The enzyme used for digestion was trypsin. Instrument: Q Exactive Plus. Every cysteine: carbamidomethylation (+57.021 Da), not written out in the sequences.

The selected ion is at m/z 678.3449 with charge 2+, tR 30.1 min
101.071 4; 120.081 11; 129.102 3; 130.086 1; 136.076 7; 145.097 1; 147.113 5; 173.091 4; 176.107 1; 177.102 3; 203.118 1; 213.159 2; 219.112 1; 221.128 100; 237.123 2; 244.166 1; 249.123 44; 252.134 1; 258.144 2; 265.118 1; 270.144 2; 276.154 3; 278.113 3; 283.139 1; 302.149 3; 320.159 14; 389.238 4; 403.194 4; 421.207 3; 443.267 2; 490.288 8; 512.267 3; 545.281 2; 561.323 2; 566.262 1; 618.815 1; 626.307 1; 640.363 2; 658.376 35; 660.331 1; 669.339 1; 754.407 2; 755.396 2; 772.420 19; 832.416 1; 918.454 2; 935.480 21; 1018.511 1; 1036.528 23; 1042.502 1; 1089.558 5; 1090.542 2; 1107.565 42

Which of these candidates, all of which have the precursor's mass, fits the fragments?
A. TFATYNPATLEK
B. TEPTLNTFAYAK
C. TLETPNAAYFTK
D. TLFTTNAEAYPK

A fits best. b and y ions with a match: 13 for A, 1 for B, 1 for C and 2 for D.

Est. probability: 99%
Annotation: 120.081 = imm F, 129.102 = y1-18, 130.086 = y1-17, 136.076 = imm Y, 145.097 = int AT-28, 147.113 = y1, 173.091 = int AT, 219.112 = int FA, 221.128 = a2, 237.123 = int TY-28, 249.123 = b2, 252.134 = int PAT-18, 258.144 = y2-18, 265.118 = int TY, 270.144 = int PAT, 276.154 = y2, 278.113 = int YN, 283.139 = int NPA, 302.149 = b3-18, 320.159 = b3, 389.238 = y3, 403.194 = b4-18, 421.207 = b4, 490.288 = y4, 512.267 = int PATLE, 545.281 = y10-18^2, 561.323 = y5, 566.262 = b5-18, 618.815 = y11-18^2, 640.363 = y6-18, 658.376 = y6, 669.339 = precursor-18^2, 754.407 = y7-18, 755.396 = y7-17, 772.420 = y7, 918.454 = y8-17, 935.480 = y8, 1018.511 = y9-18, 1036.528 = y9, 1089.558 = y10-18, 1090.542 = y10-17, 1107.565 = y10